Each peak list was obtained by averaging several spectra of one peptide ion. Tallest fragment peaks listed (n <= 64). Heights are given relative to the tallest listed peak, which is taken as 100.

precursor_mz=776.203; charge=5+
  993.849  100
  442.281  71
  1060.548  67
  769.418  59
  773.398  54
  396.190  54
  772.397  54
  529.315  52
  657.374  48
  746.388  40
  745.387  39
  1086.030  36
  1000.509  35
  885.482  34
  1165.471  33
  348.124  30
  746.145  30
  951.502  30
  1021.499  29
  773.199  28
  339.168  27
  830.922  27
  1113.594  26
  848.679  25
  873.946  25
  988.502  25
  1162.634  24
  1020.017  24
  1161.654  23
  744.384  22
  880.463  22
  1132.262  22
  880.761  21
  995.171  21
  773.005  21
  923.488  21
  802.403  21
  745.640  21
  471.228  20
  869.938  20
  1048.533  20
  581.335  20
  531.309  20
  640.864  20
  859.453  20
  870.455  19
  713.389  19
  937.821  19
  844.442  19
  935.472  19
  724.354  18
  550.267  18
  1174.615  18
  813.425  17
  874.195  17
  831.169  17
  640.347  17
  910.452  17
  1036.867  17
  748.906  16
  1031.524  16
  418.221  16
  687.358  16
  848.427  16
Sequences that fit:
1. QLNGATIAEPAPYRDIQGLEHFDKVIDIDQSPIGR, 90%
Modified residues: none | Backbone bonds with an ion: 14 of 34 | Protein match: UvrABC system protein A (uvrA, P0A698) | Location: 661-695 | Organism: Escherichia coli | Order taken from the database: Q1-N3, G4-I7, P10-A11, P12-Q17, G18-E20, H21-V25, P32-R35
Fragment assignments: 339.17 (b3-NH3+), 396.19 (b4-NH3+), 442.28 (y4+), 529.32 (y5+), 640.35 (y6-NH3+), 657.37 (y6+), 769.42 (b8+), 772.40 (y7+), 773.40 (internal PYRDIQ), 870.46 (y15++), 880.46 (b9-H2O+), 885.48 (y8+), 937.82 (y24+++), 993.85 (y26+++), 1000.51 (y9+), 1020.02 (y18++), 1036.87 (y27+++), 1048.53 (b11-H2O+), 1060.55 (y28+++), 1113.59 (y10+), 1174.62 (y32+++)

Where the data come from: Material from Escherichia coli was analysed. Ion dissociation was performed by HCD.